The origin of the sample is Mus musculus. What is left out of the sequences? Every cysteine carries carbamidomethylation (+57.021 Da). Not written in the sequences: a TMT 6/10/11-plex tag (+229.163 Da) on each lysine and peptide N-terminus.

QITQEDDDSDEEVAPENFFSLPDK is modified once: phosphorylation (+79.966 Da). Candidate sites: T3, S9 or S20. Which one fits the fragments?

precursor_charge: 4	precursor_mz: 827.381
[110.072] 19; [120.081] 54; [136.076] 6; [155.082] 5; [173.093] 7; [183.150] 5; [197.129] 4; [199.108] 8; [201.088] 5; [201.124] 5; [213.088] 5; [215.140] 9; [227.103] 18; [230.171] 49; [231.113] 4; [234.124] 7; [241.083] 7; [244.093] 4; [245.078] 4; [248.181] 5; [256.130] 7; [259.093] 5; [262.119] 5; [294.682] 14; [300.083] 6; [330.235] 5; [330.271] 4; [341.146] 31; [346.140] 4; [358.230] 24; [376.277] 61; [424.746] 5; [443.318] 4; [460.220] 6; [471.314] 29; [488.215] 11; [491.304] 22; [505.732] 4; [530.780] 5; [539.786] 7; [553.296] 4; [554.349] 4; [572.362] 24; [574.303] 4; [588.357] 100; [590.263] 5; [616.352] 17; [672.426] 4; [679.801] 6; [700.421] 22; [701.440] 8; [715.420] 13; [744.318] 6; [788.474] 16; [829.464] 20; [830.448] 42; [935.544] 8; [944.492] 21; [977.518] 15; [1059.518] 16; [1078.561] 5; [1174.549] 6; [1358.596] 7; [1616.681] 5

The modification is assigned to S9: QITQEDDDS[+79.9663]DEEVAPENFFSLPDK. Fits S9, not T3: b3 at 572.362, b4 at 700.421 and b6 at 944.492. The modification must be on S9, not on S20, to fit y5 at 788.474 and y6 at 935.544.

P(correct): 99%
Labelled peaks: Imm-F at 120.081; internal-IT-H2O at 197.129; internal-PE-CO at 199.108; internal-SL at 201.124; internal-PD at 213.088; internal-IT at 215.140; internal-PE at 227.103; cleaved tag at 230.171; internal-NF-CO at 234.124; internal-EE-H2O at 241.083; internal-EN at 244.093; internal-ED at 245.078; internal-EE at 259.093; internal-NF at 262.119; y3++ at 294.682; a1 at 330.235; internal-PEN at 341.146; b1 at 358.230; y1 at 376.277; a2 at 443.318; b2 at 471.314; internal-PENF at 488.215; y2 at 491.304; b3-H2O at 554.349; b3 at 572.362; y3 at 588.357; a4 at 672.426; b4 at 700.421; y4 at 701.440; y5 at 788.474; b5 at 829.464; y6 at 935.544; b6 at 944.492; b7 at 1059.518; b8 at 1174.549; b10-H3PO4 at 1358.596; b12-H3PO4 at 1616.681